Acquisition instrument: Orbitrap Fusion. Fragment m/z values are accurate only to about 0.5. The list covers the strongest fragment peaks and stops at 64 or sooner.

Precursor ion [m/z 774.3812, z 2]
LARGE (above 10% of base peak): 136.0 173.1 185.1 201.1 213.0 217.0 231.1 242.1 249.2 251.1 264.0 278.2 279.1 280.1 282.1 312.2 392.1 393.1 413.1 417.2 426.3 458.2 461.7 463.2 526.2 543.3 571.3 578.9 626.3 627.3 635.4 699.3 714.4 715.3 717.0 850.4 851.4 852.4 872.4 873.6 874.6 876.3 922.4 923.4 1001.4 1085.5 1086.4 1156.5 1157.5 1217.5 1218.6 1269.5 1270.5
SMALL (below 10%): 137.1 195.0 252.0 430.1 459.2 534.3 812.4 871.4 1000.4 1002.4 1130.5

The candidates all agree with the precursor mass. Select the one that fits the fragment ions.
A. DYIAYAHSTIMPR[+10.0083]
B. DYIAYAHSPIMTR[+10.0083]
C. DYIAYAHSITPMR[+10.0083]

Selected: A, DYIAYAHSTIMPR[+10.0083]. For the b and y ions, the match counts are 21 for A, 19 for B and 19 for C.

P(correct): 99%
Assignments:
851.4,y7
279.1,b2
922.4,y8
1156.5,y10
251.1,a2
1085.5,y9
714.4,y6
392.1,b3
1157.5,y10 isotope
1086.4,y9 isotope
426.3,y7^2+
923.4,y8 isotope
578.9,y10^2+
463.2,b4
852.4,y7 isotope
185.1,y1
543.3,y9^2+
715.3,y6 isotope
136.0,Y immonium
627.3,y5
282.1,y2
635.4,y11^2+
264.0,y2-H2O
1269.5,y11
413.1,y3
461.7,y8^2+ or b8^2+
393.1,b3 isotope
1270.5,y11 isotope
526.2,y4
717.0,y12^2+
626.3,b5